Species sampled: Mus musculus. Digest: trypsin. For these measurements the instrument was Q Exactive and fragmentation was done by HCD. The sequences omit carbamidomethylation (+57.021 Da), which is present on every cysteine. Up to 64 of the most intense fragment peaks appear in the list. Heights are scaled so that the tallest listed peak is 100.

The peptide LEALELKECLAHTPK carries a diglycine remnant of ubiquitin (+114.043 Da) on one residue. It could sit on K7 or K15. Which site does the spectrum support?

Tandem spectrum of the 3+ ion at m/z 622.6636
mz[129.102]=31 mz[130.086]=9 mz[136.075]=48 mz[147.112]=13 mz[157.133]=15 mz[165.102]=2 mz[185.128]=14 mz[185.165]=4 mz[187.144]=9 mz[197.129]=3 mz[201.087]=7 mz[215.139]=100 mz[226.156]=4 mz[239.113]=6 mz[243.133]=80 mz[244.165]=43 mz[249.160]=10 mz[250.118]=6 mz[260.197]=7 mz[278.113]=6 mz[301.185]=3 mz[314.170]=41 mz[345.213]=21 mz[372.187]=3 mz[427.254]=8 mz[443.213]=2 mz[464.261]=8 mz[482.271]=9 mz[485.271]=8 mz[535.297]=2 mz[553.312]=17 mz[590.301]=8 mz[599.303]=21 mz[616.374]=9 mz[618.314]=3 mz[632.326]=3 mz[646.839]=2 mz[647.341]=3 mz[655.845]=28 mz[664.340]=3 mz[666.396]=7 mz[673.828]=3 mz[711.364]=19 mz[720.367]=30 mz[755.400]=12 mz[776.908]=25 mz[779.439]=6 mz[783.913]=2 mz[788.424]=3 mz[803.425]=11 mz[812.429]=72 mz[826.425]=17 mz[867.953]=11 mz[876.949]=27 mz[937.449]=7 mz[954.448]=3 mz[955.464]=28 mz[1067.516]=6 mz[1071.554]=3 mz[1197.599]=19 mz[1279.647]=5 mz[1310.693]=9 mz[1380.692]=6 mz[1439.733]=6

K7 fits y2 at 244.165, y3 at 345.213 and y8 at 955.464; the alternative, K15, fails to. The modification sits at K7, so the peptide is LEALELK[GG]ECLAHTPK.

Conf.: confident
Marked peaks: y1 (147.112), y2 (244.165), y3 (345.213), y4 (482.271), y5 (553.312), y6 (666.396), y7 (826.425), y8 (955.464), y9 (1197.599), y9^2 (599.303), y10 (1310.693), y10^2 (655.845), y11 (1439.733), y11^2 (720.367), y12^2 (776.908), y13^2 (812.429), y14^2 (876.949), b2 (243.133), b3 (314.170), b4 (427.254), y1-18 (129.102), y1-17 (130.086), y2-18 (226.156), y4-18 (464.261), y5-18 (535.297), y8-18 (937.449), y9-18^2 (590.301), y10-18^2 (646.839), y11-18^2 (711.364), y13-18^2 (803.425), a2 (215.139), internal AL-28 (157.133), internal AL (185.128), internal EA (201.087), internal HT (239.113), internal K[GG]E (372.187), internal EALE (443.213), internal ELK[GG] (485.271), y10-18^2 13C (647.341)